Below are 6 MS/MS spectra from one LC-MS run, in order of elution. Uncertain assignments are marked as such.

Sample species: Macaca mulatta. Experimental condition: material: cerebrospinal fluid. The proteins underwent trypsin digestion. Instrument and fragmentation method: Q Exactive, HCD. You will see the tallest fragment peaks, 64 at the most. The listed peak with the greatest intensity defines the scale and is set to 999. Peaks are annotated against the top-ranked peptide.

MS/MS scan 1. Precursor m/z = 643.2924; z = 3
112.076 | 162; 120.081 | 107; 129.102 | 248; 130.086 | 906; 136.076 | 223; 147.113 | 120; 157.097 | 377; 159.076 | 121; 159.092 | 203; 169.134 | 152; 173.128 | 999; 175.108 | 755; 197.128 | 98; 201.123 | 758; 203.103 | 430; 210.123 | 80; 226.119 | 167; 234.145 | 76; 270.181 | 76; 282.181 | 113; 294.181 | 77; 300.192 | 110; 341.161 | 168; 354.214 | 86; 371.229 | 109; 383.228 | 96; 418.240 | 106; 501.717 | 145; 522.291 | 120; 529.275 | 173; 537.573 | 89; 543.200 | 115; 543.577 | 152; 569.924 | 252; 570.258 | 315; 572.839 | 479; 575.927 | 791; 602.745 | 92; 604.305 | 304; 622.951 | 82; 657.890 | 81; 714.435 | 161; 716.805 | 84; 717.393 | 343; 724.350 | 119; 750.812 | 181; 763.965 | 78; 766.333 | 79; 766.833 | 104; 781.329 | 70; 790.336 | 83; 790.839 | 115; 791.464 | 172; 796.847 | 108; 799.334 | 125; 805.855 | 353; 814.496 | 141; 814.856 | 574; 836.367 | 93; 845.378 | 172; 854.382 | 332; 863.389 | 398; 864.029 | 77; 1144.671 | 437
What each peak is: y1 +K (147.113); y2 +S (234.145); y10^2 (602.745); y12^2 +LD (716.805); y13^2 +V (766.333); y14^2 +P (814.856); y14^3 (543.577); y15^2 +P (863.389); y15^3 (575.927); b2 +TT (203.103); y1-H2O (129.102); y1-NH3 (130.086); y14-H2O^2 (805.855); y15-H2O^2 (854.382); a2 (175.108); int. PPV (294.181); int. PPVLD (522.291); imm(F) (120.081); imm(Y) (136.076); y13^2 13C (766.833)
First choice: TTPPVLDSDGSYFLYSK with a calcium ion in place of two protons (+37.947 Da) (unlocalised) 40%

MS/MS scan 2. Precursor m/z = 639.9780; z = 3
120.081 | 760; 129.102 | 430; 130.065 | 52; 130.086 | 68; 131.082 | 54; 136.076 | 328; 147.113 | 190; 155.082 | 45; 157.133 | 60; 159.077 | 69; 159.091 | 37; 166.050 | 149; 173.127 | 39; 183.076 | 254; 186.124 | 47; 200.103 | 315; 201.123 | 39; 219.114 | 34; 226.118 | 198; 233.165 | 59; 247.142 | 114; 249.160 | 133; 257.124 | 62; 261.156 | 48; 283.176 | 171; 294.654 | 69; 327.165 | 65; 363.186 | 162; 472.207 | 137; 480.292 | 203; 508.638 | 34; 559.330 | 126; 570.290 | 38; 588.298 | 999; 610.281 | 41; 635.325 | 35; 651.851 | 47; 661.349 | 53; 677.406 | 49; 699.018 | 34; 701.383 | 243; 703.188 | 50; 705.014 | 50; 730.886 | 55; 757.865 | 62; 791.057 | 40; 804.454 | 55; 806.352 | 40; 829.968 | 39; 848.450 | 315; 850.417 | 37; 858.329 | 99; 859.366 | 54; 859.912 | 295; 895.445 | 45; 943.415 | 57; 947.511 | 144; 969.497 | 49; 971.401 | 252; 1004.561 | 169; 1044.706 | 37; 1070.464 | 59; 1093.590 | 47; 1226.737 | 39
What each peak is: y1 +K (147.113); y3 +TD (363.186); y5 +PQ (588.298); y5^2 (294.654); y6 +L (701.383); y7 +F (848.450); y8 +V (947.511); y13^2 (757.865); y15^2 +GF (859.912); b2 +AQ (200.103); b3 +G (257.124); b8 (858.329); b9 +I (971.401); b10 +V (1070.464); y1-H2O (129.102); y1-NH3 (130.086); y5-H2O (570.290); b2-NH3 (183.076); a9 (943.415); int. SI-CO (173.127); int. SI (201.123); int. PQ (226.118); int. VF (247.142); int. PQT (327.165); imm(F) (120.081)
First choice: AQGFTEDSIVFLPQTDK plus a sodium ion in place of a proton (+21.982 Da), site not determined 90%

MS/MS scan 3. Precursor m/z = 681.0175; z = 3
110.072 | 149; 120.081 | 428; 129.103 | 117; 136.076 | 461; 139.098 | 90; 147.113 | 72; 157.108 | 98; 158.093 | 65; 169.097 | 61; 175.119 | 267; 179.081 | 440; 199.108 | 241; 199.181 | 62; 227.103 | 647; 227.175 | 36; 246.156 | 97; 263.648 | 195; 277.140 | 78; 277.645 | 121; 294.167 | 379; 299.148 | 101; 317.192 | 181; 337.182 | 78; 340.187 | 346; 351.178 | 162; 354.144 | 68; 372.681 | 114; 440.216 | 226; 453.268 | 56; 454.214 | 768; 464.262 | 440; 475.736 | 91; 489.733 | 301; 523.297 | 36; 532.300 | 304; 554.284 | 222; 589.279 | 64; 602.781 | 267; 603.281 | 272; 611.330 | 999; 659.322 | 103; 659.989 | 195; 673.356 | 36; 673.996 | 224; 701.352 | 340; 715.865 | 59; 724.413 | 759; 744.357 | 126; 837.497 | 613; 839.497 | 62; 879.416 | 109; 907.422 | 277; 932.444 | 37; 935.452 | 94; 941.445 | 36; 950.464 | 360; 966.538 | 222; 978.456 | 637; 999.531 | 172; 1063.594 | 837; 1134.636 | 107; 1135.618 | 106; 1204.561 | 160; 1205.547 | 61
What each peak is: none made
First choice: unidentified

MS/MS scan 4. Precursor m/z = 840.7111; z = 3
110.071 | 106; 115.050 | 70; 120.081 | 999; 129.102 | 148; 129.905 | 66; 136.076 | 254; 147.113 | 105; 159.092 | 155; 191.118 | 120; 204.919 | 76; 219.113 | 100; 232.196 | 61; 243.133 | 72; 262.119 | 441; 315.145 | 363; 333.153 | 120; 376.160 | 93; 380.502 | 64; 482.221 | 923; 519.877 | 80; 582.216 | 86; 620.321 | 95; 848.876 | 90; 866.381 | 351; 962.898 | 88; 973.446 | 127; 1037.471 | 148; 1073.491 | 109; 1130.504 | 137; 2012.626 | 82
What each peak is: y1 +K (147.113); y5 (620.321); y14^2 (848.876); y17^2 +ETF (1037.471); b1 +[Carbamyl]-A (115.050); b2 +F (262.119); b3 +N (376.160); y1-H2O (129.102); int. FNA (333.153); imm(H) (110.071); imm(F) (120.081)
First choice: [Carbamyl]-AFNAETFTFHADMC[Carbamidomethyl]TLSEKEK 30%

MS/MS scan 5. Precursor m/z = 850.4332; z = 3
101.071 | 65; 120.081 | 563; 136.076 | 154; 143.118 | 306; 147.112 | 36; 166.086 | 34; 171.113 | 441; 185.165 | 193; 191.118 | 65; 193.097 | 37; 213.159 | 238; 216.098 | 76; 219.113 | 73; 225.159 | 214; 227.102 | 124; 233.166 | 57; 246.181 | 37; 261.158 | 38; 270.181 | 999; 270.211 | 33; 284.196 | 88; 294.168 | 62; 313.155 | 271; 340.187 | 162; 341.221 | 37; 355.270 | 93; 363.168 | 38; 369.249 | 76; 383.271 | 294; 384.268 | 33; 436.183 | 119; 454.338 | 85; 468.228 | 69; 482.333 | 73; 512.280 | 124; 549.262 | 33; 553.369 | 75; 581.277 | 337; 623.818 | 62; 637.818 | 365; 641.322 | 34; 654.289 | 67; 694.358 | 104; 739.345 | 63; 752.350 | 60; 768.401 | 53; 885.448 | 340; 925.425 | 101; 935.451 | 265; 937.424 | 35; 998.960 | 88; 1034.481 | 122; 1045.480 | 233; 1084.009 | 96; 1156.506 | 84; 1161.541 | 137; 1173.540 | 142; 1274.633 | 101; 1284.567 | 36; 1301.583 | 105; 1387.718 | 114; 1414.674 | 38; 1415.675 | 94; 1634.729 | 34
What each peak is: none made
First choice: none found

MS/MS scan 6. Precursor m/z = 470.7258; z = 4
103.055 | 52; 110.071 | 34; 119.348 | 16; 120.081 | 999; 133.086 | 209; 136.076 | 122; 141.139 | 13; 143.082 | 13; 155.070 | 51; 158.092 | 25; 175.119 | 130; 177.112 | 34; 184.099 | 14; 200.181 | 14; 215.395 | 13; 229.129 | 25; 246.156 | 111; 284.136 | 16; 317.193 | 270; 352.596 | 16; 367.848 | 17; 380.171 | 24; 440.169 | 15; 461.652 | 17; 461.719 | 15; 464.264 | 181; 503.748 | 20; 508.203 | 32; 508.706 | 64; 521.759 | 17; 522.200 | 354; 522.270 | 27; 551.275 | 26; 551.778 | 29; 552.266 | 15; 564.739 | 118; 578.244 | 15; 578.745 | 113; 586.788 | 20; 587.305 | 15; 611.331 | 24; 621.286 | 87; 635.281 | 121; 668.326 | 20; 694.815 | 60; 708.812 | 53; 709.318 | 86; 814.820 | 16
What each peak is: y1 +R (175.119); y2 +A (246.156); y3 +A (317.193); y4 +F (464.264); y5 +F (611.331); y9^2 (551.275); y10^2 +A (586.788); y11^2 +Y (668.326); b8^2 (522.200); b9^2 +L (578.745); b10^2 +L (635.281); b11^2 +F (708.812); y1-NH3 (158.092); y2-NH3 (229.129); b3-H2O (380.171); int. AA (143.082); imm(H) (110.071); imm(F) (120.081); imm(Y) (136.076); y9^2 13C (551.778); b11^2 13C (709.318)
First choice: HPYFYAPELLFFAAR with a calcium ion in place of two protons (+37.947 Da); the site is not settled 90%